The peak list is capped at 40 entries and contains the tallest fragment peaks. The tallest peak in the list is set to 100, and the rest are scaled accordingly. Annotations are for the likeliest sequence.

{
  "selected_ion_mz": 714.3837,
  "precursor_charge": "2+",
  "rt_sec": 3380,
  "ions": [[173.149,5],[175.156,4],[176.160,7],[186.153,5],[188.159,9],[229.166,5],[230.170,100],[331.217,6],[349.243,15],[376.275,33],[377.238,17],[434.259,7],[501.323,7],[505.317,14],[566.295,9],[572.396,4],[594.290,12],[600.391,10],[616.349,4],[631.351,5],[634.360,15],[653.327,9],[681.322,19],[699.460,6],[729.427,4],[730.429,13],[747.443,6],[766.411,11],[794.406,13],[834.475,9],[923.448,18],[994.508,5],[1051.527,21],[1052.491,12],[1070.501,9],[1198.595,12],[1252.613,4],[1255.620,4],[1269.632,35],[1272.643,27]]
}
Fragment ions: y1 = 376.275; y2 = 505.317; y3 = 634.360; y4 = 747.443; y5 = 834.475; y6 = 994.508; y7 = 1051.527; b1 = 377.238; b2 = 434.259; b3 = 594.290; b4 = 681.322; b5 = 794.406; b6 = 923.448; b7 = 1052.491; y3-H2O = 616.349; y4-H2O = 729.427; a1 = 349.243; a3 = 566.295; a4 = 653.327; a5 = 766.411; whole tag = 230.170
Putative peptide: [+229.1629]-FGC[+57.0215]SIEEK[+229.1629]
Confidence in the match: confident
Next best: nothing close
Modifications: a TMT 6/10/11-plex tag on the N-terminus, carbamidomethylation on C3 and a TMT 6/10/11-plex tag on K8 | Monoisotopic mass: 1426.7532 Da | Bonds covered: 7 of 7 | Measured neutral mass: 1426.753 Da | Order not shown by the fragments: none

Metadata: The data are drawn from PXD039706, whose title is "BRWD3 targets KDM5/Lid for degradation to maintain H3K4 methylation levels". Derived from Drosophila melanogaster. The digest was prepared with trypsin. MS instrument: Orbitrap Fusion | fragmentation: HCD.